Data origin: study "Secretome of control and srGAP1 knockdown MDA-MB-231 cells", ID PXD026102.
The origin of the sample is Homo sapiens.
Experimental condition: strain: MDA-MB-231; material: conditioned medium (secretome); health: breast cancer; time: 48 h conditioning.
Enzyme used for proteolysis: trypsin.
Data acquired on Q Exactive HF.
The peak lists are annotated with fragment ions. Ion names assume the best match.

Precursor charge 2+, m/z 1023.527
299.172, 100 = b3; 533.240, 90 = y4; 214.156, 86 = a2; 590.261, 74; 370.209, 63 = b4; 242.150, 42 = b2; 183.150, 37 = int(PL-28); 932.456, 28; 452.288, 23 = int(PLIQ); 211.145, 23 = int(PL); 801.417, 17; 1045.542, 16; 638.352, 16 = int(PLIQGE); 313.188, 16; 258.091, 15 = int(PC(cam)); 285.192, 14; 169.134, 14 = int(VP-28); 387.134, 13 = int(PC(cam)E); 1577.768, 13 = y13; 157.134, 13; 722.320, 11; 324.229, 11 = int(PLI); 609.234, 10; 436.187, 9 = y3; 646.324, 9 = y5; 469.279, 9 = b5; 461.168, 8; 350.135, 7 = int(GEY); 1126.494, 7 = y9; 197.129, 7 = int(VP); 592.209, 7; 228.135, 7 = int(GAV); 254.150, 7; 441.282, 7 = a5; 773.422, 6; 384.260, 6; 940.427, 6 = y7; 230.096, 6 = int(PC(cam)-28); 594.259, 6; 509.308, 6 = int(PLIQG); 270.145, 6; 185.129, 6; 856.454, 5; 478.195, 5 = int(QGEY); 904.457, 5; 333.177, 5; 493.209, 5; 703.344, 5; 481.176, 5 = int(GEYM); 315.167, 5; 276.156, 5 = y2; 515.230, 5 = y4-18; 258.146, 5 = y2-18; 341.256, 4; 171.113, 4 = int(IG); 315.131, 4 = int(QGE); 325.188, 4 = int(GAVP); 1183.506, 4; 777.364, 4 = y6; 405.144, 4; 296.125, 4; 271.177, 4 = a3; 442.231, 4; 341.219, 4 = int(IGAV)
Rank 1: (cam)-AIGAVPLIQGEYMIPC(cam)EK [75%]
Neutral mass: 2045.039 Da